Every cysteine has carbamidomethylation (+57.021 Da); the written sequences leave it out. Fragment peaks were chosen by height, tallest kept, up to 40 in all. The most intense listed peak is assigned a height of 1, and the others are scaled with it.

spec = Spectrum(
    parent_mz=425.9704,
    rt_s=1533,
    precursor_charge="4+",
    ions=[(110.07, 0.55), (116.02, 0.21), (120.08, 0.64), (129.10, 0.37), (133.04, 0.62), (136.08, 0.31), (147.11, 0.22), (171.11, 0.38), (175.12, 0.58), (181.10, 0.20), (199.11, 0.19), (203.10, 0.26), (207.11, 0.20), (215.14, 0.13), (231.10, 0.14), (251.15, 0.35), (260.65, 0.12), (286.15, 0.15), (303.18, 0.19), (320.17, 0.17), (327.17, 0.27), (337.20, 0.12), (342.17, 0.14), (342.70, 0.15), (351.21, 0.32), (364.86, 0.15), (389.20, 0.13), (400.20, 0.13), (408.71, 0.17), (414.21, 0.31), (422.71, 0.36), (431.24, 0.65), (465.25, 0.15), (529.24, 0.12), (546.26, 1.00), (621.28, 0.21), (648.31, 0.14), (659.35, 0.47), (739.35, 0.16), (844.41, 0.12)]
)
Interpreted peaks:
- y4, 546.26
- y3, 431.24
- F immonium, 120.08
- C(cam) immonium, 133.04
- y1, 175.12
- H immonium, 110.07
- y5, 659.35
- internal PT-CO, 171.11
- b7++, 422.71
- internal HI, 251.15
- y3-NH3, 414.21
- internal PT-H2O, 181.10
- internal PT, 199.11
- y2, 303.18
- b3-NH3, 320.17
- y2-NH3, 286.15
- b6++, 342.70
- internal TL, 215.14
- b3, 337.20
- y4-NH3, 529.24
- b5-NH3++, 260.65
- b7, 844.41
Likeliest peptide: KAHISFCPTLDQQR
Confidence in the match: 99%
Runners-up: none in contention
Molecular formula: C73H117N23O22S | Calculated mass: 1699.8464 Da | Matched intensity: 67% | Cleavages seen: 8 of 13 | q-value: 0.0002 | Protein: Inter-alpha-trypsin inhibitor heavy chain H3 (LOC106582936, A0A1S3P3C3) | Location: 230-243 | Species: Salmo salar | Order taken from the database: K1-H3, I4-F6, P8-T9

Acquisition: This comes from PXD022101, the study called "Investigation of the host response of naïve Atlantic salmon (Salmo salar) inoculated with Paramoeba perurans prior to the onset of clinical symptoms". Source organism: Salmo salar. The sample: material: blood serum. Enzyme: trypsin. MS instrument: Q Exactive | fragmentation: HCD.